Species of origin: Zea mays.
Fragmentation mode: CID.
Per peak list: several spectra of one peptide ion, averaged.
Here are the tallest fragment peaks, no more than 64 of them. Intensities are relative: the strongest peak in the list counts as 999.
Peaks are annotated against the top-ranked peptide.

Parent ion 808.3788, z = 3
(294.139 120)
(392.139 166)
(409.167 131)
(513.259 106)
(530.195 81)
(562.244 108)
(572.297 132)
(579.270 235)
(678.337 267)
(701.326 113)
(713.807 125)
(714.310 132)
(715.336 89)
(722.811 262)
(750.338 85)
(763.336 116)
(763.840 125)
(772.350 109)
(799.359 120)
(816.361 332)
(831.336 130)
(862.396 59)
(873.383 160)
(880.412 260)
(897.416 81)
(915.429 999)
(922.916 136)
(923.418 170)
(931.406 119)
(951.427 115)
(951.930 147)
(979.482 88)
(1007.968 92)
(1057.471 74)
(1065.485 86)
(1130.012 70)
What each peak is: 294.14 = y2, 409.17 = y3, 579.27 = y5, 678.34 = y6, 880.41 = y8, 979.48 = y9, 572.30 = b5, 816.36 = b7, 915.43 = b8, 722.81 = b13++, 772.35 = b14++, 873.38 = b16++, 922.92 = b17++, 951.43 = b18++, 1007.97 = b19++, 1065.49 = b20++, 392.14 = y3-NH3, 562.24 = y5-NH3, 862.40 = y8-H2O, 897.42 = b8-H2O, 713.81 = b13-H2O++, 763.34 = b14-H2O++, 763.84 = b14-NH3++, 530.20 = internal-PC(cam)GNT, 714.31 = b13-H2O++ isotope, 923.42 = b17++ isotope, 951.93 = b18++ isotope
Peptide: KQESVEDVPC(cam)GNTVAMVGLDQF
Confidence: 99%
Alternatives: none found
PTMs: carbamidomethylation on C10; Explained intensity: 84%; Order not shown by the fragments: K1-V5, E6-D7, P9-T13, A15-M16, Q21-F22